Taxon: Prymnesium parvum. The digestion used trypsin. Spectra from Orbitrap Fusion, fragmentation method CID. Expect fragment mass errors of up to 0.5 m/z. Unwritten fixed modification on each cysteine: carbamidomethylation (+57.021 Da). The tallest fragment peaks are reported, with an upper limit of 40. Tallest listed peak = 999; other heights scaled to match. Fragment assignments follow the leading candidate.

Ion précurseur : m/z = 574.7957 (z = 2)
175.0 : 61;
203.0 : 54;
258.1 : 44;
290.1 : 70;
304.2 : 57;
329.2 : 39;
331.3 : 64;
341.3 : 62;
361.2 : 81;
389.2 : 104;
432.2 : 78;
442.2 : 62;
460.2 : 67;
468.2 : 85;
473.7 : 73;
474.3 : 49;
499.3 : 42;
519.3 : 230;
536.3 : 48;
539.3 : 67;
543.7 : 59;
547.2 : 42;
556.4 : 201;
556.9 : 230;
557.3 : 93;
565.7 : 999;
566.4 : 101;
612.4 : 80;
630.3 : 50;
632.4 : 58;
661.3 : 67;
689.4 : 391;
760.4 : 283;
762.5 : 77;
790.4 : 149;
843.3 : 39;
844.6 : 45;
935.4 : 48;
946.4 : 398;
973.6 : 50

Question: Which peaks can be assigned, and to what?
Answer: 175.0 y1; 290.1 y2; 361.2 y3; 519.3 y5; 632.4 y6; 689.4 y7; 790.4 y8; 258.1 b3; 460.2 b5; 630.3 b7; 341.3 b4-H2O; 442.2 b5-H2O; 499.3 b6-H2O; 612.4 b7-H2O; 331.3 a4; 760.4 a9; 946.4 a11; 565.7 precursor-H2O++

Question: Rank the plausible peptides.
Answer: VGTTTGISAADR, 0.99

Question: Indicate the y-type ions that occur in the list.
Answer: y1, y2, y3, y5, y6, y7 and y8.

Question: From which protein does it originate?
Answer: 3,4-dihydroxy-2-butanone 4-phosphate synthase (AB1Y20_000164, A0AB34K7F1), residues 101 to 112.